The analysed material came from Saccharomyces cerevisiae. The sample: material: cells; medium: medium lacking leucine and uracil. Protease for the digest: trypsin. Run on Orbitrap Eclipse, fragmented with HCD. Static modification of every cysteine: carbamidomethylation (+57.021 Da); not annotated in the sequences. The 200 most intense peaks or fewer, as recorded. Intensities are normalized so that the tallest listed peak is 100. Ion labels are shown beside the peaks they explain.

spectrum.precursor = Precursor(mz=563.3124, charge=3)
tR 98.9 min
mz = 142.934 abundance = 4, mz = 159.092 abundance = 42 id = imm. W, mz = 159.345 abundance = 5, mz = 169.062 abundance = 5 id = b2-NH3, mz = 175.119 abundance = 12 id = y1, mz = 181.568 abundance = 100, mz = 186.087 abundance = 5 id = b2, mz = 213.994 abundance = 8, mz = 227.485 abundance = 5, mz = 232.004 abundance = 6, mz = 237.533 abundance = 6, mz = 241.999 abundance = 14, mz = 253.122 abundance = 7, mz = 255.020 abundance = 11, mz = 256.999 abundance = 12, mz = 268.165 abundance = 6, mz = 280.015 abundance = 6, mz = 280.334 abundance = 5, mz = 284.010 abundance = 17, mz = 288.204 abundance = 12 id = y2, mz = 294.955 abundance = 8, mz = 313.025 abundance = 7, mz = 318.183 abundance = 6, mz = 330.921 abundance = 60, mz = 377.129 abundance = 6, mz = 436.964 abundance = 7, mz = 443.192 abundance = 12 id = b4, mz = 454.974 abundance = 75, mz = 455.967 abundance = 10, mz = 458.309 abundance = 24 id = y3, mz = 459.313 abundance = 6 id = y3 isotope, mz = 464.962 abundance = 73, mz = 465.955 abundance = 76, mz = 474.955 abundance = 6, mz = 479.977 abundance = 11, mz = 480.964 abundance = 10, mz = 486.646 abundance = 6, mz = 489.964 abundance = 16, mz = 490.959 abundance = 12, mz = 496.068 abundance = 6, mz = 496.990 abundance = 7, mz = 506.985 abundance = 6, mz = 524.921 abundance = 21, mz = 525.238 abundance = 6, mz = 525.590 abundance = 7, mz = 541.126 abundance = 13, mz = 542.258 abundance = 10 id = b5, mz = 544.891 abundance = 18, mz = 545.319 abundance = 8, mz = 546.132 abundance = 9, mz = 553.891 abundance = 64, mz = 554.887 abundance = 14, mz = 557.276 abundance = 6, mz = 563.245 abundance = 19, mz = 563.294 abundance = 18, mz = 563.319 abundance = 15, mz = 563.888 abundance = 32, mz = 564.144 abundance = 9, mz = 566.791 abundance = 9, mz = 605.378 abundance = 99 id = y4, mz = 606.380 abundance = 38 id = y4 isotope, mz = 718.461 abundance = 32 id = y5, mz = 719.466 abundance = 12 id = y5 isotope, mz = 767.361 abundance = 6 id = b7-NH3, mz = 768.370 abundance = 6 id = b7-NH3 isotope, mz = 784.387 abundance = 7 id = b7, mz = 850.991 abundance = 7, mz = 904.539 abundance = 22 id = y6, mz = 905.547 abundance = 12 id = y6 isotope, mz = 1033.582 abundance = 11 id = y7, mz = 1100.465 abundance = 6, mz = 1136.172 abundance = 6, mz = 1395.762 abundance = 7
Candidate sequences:
  ANQEVLEWLFK(ac)LR (confidence 99%)
Monoisotopic mass: 1686.9093 Da
Mass error: +3.6 ppm
Intensity explained: 29%
Protein match: Citrate synthase, mitochondrial (CIT1, P00890)
Taxon: Saccharomyces cerevisiae
Precursor neutral mass: 1686.915 Da
Order taken from the database: A1-N2, Q3-E4